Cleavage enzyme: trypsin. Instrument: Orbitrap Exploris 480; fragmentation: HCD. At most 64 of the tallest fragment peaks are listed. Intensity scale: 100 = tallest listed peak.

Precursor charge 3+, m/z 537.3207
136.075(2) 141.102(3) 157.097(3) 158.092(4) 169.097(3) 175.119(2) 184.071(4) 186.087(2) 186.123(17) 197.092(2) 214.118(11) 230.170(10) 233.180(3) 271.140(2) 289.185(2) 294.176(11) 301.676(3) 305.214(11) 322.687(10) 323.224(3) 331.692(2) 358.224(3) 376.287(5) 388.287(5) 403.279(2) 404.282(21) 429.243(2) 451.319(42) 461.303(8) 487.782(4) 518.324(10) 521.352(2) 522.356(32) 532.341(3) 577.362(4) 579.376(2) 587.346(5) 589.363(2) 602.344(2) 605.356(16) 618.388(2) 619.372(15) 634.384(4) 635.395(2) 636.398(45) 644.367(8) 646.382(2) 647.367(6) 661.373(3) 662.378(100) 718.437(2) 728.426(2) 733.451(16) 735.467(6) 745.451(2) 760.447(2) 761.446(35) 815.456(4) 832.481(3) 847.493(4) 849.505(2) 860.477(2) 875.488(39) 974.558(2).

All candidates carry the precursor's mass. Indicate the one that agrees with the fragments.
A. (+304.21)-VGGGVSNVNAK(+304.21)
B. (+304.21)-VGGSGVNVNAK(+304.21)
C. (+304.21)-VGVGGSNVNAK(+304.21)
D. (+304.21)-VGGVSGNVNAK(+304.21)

B - (+304.21)-VGGSGVNVNAK(+304.21).

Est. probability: 0.99
Matched peaks:
451.32: y1
522.36: y2
636.40: y3
735.47: y4
849.51: y5
404.28: b1
461.30: b2
518.32: b3
605.36: b4
662.38: b5
761.45: b6
875.49: b7
974.56: b8
618.39: y3-H2O
619.37: y3-NH3
718.44: y4-NH3
832.48: y5-NH3
587.35: b4-H2O
644.37: b5-H2O
376.29: a1
577.36: a4
634.38: a5
733.45: a6
847.49: a7
157.10: internal GV
158.09: internal NA-CO
186.09: internal NA
186.12: internal VN-CO
214.12: internal VN
271.14: internal GVN
305.21: intact tag